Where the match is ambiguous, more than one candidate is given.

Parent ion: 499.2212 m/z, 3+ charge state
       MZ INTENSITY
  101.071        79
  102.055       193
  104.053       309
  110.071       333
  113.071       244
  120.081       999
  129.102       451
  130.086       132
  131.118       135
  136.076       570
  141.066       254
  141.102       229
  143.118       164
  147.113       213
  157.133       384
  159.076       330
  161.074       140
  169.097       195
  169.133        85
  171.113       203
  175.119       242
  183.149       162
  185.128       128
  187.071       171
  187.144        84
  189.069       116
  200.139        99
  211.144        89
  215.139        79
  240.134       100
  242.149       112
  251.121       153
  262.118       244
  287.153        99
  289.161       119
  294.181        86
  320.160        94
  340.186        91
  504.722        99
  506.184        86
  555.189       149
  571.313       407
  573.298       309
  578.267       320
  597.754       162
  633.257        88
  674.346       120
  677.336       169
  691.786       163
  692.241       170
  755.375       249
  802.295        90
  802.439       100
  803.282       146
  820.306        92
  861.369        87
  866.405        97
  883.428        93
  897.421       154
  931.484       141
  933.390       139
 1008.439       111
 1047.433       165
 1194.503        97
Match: LGMFNIQHC[Glutathione]K
Probability correct: 90%
PTMs: glutathionylation on C9 | Molecular formula: C62H98N18O19S3 | Error: -0.0 ppm | Intensity explained: 36% | Bond coverage: 9 of 9 | Protein's organism: Homo sapiens | Measured neutral mass: 1494.642 Da | Order not shown by the fragments: none
Labelled peaks: {"imm(Q)": 101.071, "imm(M)": 104.053, "imm(H)": 110.071, "imm(F)": 120.081, "y1-H2O": 129.102, "y1-NH3": 130.086, "a2": 143.118, "y1": 147.113, "b2": 171.113, "y2": 555.189, "y7++": 597.754, "y9++": 691.786, "y3": 692.241, "y4-H2O": 802.295, "y4-NH3": 803.282, "y4": 820.306, "y5": 933.390, "y6": 1047.433, "y7": 1194.503}

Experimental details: Organisms in this study: Homo sapiens and Mycobacterium tuberculosis H37Rv. Sample details: material: exhaled breath condensate; extract: total protein, trypsin digest. Peptides were produced with trypsin as the protease. What were the spectra measured on? Q Exactive HF-X.